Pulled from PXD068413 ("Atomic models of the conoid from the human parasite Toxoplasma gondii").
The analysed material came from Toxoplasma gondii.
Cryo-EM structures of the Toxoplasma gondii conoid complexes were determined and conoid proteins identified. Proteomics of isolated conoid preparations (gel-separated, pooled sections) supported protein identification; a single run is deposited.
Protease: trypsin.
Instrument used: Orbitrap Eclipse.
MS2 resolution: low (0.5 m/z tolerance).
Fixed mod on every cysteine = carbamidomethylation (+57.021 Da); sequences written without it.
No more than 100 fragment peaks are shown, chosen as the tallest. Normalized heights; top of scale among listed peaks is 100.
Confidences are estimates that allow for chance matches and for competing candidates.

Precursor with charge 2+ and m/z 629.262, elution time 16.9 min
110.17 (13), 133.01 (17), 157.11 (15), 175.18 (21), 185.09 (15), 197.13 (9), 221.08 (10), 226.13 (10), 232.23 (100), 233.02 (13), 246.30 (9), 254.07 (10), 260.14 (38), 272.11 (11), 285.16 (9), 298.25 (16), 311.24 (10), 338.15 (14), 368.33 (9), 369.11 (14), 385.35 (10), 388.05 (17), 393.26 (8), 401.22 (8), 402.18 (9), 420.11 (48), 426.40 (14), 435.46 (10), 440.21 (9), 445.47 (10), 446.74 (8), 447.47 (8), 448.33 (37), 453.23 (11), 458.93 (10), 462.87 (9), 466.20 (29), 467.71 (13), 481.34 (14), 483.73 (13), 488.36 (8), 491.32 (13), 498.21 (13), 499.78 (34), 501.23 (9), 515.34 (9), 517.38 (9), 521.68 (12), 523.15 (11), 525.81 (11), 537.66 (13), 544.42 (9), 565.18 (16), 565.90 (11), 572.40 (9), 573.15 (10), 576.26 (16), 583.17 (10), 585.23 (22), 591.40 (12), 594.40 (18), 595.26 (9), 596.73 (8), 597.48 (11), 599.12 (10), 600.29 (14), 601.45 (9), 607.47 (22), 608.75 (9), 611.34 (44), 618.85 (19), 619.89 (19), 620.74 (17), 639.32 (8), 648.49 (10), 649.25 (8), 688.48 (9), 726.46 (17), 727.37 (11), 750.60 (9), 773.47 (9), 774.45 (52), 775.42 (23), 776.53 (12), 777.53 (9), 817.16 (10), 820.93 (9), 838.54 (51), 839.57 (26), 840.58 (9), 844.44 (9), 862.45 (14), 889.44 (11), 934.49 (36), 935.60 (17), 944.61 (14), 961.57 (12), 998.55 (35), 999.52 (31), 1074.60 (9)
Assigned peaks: y1 +R 175.18 | y2 +A 246.30 | y5 +GYQ 594.40 | y7 +PM[+15.9949] 838.54 | y8 +C 998.55 | y8²⁺ 499.78 | b2 +CV 260.14 | b3 +C 420.11 | b4 +P 517.38 | b3-H2O 402.18 | a1 133.01 | a2 232.23 | y5 M+1 595.26 | y7 M+1 839.57
ID: CVCPM[+15.9949]GYQAR (confidence 0.99)
Modifications: oxidation on M5; Chemical formula: C50H80N16O16S3; Explained intensity: 27%; Backbone bonds with an ion: 6 of 9; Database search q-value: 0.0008; Protein match: Microneme protein MIC2 (MIC2, S8F9G8); Precursor neutral mass: 1256.509 Da; Stretches of unproven order: C1-V2, G6-Q8